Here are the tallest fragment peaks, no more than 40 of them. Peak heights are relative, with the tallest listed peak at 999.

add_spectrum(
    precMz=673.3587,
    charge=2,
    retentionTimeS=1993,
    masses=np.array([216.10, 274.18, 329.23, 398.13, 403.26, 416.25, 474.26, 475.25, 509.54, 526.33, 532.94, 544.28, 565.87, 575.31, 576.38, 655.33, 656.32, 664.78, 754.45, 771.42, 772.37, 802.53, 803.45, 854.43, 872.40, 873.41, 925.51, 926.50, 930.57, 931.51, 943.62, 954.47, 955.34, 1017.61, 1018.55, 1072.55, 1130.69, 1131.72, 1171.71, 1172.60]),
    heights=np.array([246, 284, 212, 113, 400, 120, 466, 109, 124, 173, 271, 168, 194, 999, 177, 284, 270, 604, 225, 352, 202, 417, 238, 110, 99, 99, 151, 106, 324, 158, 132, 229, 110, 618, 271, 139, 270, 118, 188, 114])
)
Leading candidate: TNLSQQVTAEVR
Probability correct: 0.99
Mods: none
Molecular formula: C55H96N18O21
Mass error: +2.3 ppm
Protein: Chromosome partitioning protein ParA (H641_03083, U1GKU6)
Order taken from the database: T1-N2, Q6-V7
Assigned peaks: y5 at 575.31; y9 at 1017.61; prec-H2O++ at 664.78; y4 at 474.26; y7 at 802.53; y3 at 403.26; b7 at 771.42; y8 at 930.57; y2 at 274.18; b6-NH3 at 655.33; y9 iso1 at 1018.55; y10 at 1130.69; b2 at 216.10; y7 iso1 at 803.45; b7-NH3 at 754.45; b3 at 329.23; b7 iso1 at 772.37; y10++ at 565.87; b11 at 1171.71; y5 iso1 at 576.38; b5-H2O at 526.33; b5 at 544.28; y8 iso1 at 931.51; b9-H2O at 925.51; b10 at 1072.55; b9 at 943.62; y9++ at 509.54; b4 at 416.25; y10 iso1 at 1131.72; b11 iso1 at 1172.60; b8-H2O at 854.43; y4 iso1 at 475.25; b8 at 872.40

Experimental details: The origin of the sample is Cutibacterium granulosum DSM 20700. Protease: trypsin. Instrument: Orbitrap Fusion Lumos; fragmentation: CID. MS2 resolution: low (0.5 m/z tolerance).